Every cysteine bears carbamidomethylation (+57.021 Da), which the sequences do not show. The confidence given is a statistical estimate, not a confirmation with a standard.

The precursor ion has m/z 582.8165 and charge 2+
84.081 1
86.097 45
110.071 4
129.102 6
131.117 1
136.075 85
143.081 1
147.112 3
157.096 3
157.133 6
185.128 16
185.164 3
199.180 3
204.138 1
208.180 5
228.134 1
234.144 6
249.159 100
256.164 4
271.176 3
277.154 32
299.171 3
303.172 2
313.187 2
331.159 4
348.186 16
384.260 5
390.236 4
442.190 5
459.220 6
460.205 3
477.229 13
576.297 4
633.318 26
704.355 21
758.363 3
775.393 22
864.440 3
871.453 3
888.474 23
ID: YLLQDDAKAK (highly likely, 90%)
Modified residues: none | Theoretical neutral mass: 1163.6186 Da | Error: -0.2 ppm | Share of listed intensity explained: 72% | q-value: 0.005 | Species: Felis catus | Precursor neutral mass: 1163.618 Da
What each peak is: imm(K-NH3) 84.08, imm(L/I) 86.10, y1-H2O 129.10, imm(Y) 136.08, y1 147.11, a2 249.16, int(AKA) 271.18, b2 277.15, b3 390.24, b5 633.32, y7-NH3 758.36, y7 775.39, y8-NH3 871.45, y8 888.47

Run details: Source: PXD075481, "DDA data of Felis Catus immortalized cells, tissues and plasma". The sample was sourced from Felis catus. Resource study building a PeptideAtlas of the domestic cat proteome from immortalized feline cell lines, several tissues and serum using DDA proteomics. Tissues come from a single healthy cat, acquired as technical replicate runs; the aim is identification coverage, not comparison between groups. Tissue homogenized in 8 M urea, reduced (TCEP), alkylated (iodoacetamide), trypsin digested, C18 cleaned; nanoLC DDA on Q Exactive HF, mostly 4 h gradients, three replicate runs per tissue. Conditions of this sample: material: brain tissue; health: healthy. The protease here was trypsin. The fragmentation method was HCD, and the measurements were made on Q Exactive HF.